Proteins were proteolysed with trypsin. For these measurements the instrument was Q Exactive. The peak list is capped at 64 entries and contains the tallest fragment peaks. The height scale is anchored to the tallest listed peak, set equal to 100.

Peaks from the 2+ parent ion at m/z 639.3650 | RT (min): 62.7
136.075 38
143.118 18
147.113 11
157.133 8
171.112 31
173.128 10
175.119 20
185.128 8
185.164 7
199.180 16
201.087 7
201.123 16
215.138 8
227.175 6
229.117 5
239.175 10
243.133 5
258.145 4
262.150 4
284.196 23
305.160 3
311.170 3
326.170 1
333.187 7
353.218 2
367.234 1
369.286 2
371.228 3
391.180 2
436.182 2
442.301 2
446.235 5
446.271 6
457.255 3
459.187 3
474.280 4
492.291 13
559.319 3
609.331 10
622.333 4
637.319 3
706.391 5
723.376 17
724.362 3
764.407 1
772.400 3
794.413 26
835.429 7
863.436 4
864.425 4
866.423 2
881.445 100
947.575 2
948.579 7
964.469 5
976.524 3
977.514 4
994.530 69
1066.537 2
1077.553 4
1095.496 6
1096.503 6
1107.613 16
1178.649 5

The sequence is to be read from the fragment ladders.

From precursor m/z 639.3650 and charge 2+, the neutral mass comes to 1276.715 Da.

Take water plus a proton (19.018) as the start and read the y series from the C-terminus:
y1 175.119: +156.101 = R
y2 262.150: +87.031 = S
y3 333.187: +71.037 = A
y4 446.271: +113.084 = L/I
y5 609.331: +163.060 = Y
y6 723.376: +114.045 = N
y7 794.413: +71.037 = A
y8 881.445: +87.032 = S
y9 994.530: +113.085 = L/I
y10 1107.613: +113.083 = L/I
y11 1178.649: +71.036 = A
Beyond the last y ion, up to the whole peptide (MH+): 99.07 = V

b ladder, starting at 1.007 for a proton, read from the N-terminus:
b2 171.112: +170.105 = possibly A + V, or G + L/I (order not shown)
b3 284.196: +113.084 = L/I

The matched peptide is VAILSANYLASR, calculated mass 1276.714 Da. The masses do not tell L from I, so that choice is not read from the ladders.

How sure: secure, 99%
Peak labels:
- y8, 881.445
- y9, 994.530
- imm(Y), 136.075
- b2, 171.112
- y7, 794.413
- b3, 284.196
- y1, 175.119
- a2, 143.118
- y6, 723.376
- internal LS, 201.123
- y10, 1107.613
- internal IL-CO, 199.180
- internal LS-CO, 173.128
- y5, 609.331
- internal AI-CO, 157.133
- internal AI, 185.128
- y3, 333.187
- y4, 446.271
- internal IL, 227.175
- y11, 1178.649
- y2, 262.150
- y8-H2O, 863.436
- y8-NH3, 864.425
- y9-H2O, 976.524
- internal SANY, 436.182